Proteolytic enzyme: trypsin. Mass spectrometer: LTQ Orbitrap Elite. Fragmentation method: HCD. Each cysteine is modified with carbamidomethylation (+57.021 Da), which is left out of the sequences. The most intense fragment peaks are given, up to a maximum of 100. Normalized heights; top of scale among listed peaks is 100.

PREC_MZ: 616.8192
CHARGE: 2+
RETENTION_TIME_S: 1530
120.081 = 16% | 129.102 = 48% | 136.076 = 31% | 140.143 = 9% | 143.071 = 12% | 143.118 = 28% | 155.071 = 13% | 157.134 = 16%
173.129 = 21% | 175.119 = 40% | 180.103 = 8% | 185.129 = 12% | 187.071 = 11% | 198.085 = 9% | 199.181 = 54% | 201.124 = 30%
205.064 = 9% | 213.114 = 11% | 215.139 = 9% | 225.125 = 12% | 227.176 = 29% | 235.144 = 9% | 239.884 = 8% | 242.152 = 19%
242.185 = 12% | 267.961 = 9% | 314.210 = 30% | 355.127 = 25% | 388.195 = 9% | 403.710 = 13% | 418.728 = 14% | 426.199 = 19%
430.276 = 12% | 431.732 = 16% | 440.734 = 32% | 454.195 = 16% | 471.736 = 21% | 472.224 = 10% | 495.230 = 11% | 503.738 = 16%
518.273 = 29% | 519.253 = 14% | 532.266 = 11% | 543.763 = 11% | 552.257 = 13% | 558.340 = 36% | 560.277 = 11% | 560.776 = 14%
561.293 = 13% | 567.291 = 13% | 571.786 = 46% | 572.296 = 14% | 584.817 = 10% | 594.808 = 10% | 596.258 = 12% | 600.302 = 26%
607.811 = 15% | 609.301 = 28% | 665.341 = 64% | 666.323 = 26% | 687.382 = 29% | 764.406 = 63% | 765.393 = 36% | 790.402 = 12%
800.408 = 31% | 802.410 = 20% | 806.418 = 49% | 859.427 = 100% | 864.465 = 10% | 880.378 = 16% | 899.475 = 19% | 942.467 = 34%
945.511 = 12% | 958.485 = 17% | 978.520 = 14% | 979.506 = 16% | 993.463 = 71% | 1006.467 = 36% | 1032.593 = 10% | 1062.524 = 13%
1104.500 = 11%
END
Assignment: LLM[Oxidation]GDEGAAALR
Confidence: 99%
Modifications: oxidation on M3; Chemical formula: C51H89N15O18S; Share of listed intensity explained: 27%; Bond coverage: 8 of 11
Ion assignments:
ion	m/z
y9	859.43
a2	199.18
y1	175.12
y6	558.34
y10	1006.47
y10-CH4SO	942.47
y7	687.38
b2	227.18
y10-CH4SO^2	471.74
y8	802.41
y10^2	503.74
prec-H2O^2	607.81
y11^2+i	560.78
y4	430.28
y11^2	560.28
y10-NH3^2	495.23